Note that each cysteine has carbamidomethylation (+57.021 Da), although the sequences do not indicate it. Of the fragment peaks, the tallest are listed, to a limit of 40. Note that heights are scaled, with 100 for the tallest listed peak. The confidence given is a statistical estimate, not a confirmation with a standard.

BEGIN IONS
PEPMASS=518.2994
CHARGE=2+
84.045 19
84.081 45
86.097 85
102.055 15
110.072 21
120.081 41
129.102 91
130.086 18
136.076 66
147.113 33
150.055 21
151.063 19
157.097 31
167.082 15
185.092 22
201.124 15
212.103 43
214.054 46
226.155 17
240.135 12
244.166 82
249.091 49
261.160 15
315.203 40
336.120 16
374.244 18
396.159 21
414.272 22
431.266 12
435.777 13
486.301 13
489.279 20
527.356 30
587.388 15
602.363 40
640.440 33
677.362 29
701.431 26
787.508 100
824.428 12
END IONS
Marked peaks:
mz,ion
787.508,y(7)
129.102,y(1)-H2O
86.097,imm(L/I)
244.166,y(2)
249.091,b(2)
84.081,imm(K-NH3)
120.081,imm(F)
315.203,y(3)
147.113,y(1)
640.440,y(6)
527.356,y(5)
185.092,b(2)-CH4SO
414.272,y(4)
396.159,b(3)
374.244,internal FLI
130.086,y(1)-NH3
226.155,y(2)-H2O
261.160,internal FL
486.301,precursor-CH4SO²⁺
Peptide candidates:
  TM(ox)FLIVAPK (0.99)
Modified residues: oxidation on M2
Elemental formula: C49H82N10O12S
Theoretical neutral mass: 1034.5834 Da
Intensity explained: 61%

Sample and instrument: Organism: Borreliella burgdorferi. Experimental condition: run type: fraction series; strain: B31-5A4; extract: total proteome, high pH reversed-phase fractionation; fraction: fraction 3.